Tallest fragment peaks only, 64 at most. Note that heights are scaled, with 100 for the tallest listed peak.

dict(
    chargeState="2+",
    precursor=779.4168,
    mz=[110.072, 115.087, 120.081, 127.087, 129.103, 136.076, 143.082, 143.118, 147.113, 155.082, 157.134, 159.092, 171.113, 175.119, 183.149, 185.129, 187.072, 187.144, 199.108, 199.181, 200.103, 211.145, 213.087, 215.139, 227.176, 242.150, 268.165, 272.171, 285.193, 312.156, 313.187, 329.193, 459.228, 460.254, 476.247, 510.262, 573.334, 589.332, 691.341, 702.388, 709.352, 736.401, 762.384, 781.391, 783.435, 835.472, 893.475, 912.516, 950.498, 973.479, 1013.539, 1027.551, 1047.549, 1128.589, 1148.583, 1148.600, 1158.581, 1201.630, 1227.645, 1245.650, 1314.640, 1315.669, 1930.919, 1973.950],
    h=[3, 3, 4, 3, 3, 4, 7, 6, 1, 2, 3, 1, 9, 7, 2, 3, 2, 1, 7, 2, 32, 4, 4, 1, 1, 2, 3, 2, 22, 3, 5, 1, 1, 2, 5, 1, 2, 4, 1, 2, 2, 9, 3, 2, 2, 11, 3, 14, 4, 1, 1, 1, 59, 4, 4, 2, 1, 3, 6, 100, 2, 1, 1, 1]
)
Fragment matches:
y1 +R 175.12
y4 +TAE 476.25
y5 +I 589.33
y6 +F 736.40
y7 +V 835.47
y8 +D 950.50
y9 +P 1047.55
y10 +T 1148.60
y11 +P 1245.65
b2 +AA 143.08
b3 +G 200.10
b4 +L 313.19
y11-H2O 1227.65
a2 115.09
a4 285.19
int GL-CO 143.12
int GL 171.11
int LP-CO 183.15
int IT-CO 187.14
int PT 199.11
int LP 211.15
int PD 213.09
int IT 215.14
int AGL 242.15
int GLP 268.17
int PDV 312.16
int PDVF 459.23
imm. F 120.08
Best candidate: AAGLPTPDVFITAER
Certainty: firm
Lower-ranked matches: none
PTMs: none | Molecular formula: C70H112N18O22 | Precursor mass error: -0.5 ppm | Intensity explained: 79% | Bonds covered: 11 of 14 | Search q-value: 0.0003

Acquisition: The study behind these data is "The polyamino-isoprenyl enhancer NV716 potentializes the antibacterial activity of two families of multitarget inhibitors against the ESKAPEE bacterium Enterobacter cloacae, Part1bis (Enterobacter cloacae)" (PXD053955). Sampled organism(s): Enterobacter cloacae. Experimental condition: strain: ATCC 23355; material: cell lysate; extract: streptavidin enrichment of click-labelled proteins. Peptides were generated by digestion with trypsin. For these measurements the instrument was Q Exactive Plus. The peak lists were processed by MaxQuant, which moves fragments of known charge to their 1+ m/z.